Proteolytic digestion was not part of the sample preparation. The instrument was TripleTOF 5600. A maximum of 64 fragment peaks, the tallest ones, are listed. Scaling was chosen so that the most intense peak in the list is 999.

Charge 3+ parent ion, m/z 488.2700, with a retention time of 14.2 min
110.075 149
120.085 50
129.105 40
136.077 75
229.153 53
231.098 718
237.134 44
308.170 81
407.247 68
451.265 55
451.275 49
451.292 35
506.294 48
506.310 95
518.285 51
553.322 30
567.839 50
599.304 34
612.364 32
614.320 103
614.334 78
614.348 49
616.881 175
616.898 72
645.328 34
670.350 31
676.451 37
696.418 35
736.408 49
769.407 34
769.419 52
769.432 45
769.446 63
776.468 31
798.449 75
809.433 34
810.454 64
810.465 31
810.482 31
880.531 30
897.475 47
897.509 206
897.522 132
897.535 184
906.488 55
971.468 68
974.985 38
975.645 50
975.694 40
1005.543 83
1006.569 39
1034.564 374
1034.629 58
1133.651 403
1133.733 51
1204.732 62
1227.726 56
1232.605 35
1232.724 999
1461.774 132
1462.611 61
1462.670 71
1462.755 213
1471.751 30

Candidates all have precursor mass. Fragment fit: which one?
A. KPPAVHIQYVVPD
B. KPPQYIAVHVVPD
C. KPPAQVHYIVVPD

B

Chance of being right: 99%
Assignments:
136.077 → Y immonium
231.098 → y(2)
237.134 → int VH
308.170 → int AVH
407.247 → int AVHV
451.265 → b(4)
614.334 → b(5)
616.881 → b(11)++
670.350 → int PPQYIA
736.408 → y(7)
798.449 → b(7)
897.522 → b(8)
1034.564 → b(9)
1133.651 → b(10)
1204.732 → a(11)
1232.724 → b(11)